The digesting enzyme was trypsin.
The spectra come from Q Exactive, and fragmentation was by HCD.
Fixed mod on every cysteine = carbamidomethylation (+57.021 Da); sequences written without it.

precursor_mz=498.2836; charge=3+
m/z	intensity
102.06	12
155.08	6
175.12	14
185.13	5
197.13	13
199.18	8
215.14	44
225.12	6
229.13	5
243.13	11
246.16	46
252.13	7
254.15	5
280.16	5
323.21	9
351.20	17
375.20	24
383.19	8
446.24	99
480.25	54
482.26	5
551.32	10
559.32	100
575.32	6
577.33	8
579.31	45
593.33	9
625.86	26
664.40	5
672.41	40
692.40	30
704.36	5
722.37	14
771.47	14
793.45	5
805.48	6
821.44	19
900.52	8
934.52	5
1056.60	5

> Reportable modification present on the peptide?
Nope.

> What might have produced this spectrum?
ELPPGVEVLLAEAR, probability 99%

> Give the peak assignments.
a1 102.06, int PG 155.08, y1 175.12, int LA 185.13, a2 215.14, b2-H2O 225.12, y2-NH3 229.13, b2 243.13, y2 246.16, int PPG 252.13, int PGV 254.15, y5^2+ 280.16, int PPGV 351.20, y3 375.20, int PGVE 383.19, y4 446.24, int PPGVE 480.25, int PGVEV 482.26, y5 559.32, b6-H2O 575.32, y11^2+ 577.33, int PPGVEV 579.31, b6 593.33, y12^2+ 625.86, y6 672.41, b7-H2O 704.36, b7 722.37, y7 771.47, a8 793.45, b8 821.44, y8 900.52, b9 934.52, y10 1056.60

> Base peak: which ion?
Ion: y5. m/z: 559.32. Corresponds to the last 5 residues (LAEAR), charge 1+.

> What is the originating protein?
Major vault protein (MVP, Q5ZMI4, Gallus gallus), residues 417 to 430.

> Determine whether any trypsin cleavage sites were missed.
No missed sites.